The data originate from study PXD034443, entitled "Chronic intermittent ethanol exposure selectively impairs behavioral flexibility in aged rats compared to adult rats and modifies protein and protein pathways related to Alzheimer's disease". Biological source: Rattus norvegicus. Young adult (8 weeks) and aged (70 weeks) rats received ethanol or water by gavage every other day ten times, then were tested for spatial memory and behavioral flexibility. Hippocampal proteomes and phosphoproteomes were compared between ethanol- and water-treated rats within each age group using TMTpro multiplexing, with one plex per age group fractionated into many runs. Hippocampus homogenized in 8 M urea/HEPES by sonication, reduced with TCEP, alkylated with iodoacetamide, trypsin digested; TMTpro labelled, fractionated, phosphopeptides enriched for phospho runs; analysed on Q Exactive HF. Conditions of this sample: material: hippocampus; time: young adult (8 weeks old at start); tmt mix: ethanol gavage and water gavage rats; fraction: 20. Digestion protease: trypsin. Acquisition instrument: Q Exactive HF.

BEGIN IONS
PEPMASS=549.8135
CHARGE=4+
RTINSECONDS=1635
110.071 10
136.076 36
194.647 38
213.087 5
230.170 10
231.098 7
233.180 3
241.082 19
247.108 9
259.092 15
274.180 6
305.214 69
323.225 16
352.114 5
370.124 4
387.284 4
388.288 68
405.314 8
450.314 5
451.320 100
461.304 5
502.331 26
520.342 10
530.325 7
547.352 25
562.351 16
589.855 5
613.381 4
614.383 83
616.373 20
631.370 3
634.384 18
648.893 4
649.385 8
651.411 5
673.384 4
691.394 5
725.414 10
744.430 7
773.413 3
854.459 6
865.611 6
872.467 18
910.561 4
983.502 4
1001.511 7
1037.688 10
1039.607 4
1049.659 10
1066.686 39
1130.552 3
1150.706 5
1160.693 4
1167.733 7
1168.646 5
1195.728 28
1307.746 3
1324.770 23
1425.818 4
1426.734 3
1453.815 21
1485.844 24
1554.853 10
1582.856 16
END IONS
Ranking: {"K[+304.2071]NSK[+304.2071]EEEEYK[+304.2071]": "good", "[+304.2071]-KNSK[+304.2071]EEEEYK[+304.2071]": "speculative"}
Too few site-determining ions to place the modification firmly.
Intensity explained: 72%
Organism: Rattus norvegicus
Ions assigned for the leading candidate: 451.320 y(1) +K[+304.2071], 614.383 y(2) +Y, 872.467 y(4) +EE, 1001.511 y(5) +E, 1130.552 y(6) +E, 547.352 b(2) +K[+304.2071]N, 274.180 b(2)++, 634.384 b(3) +S, 1066.686 b(4) +K[+304.2071], 1195.728 b(5) +E, 1324.770 b(6) +E, 1453.815 b(7) +E, 1582.856 b(8) +E, 725.414 y(3)-H2O, 854.459 y(4)-H2O, 983.502 y(5)-H2O, 773.413 y(7)-NH3++, 530.325 b(2)-NH3, 616.373 b(3)-H2O, 1049.659 b(4)-NH3, 589.855 b(5)-NH3++, 1307.746 b(6)-NH3, 405.314 a(1), 1167.733 a(5), 1425.818 a(7), 1554.853 a(8), 231.098 int. EE-CO, 241.082 int. EE-H2O, 259.092 int. EE, 502.331 int. SK[+304.2071]-H2O, 520.342 int. SK[+304.2071], 562.351 int. K[+304.2071]E, 631.370 int. SK[+304.2071]E-H2O, 649.385 int. SK[+304.2071]E, 673.384 int. K[+304.2071]EE-H2O, 691.394 int. K[+304.2071]EE, 136.076 imm. Y, 305.214 intact tag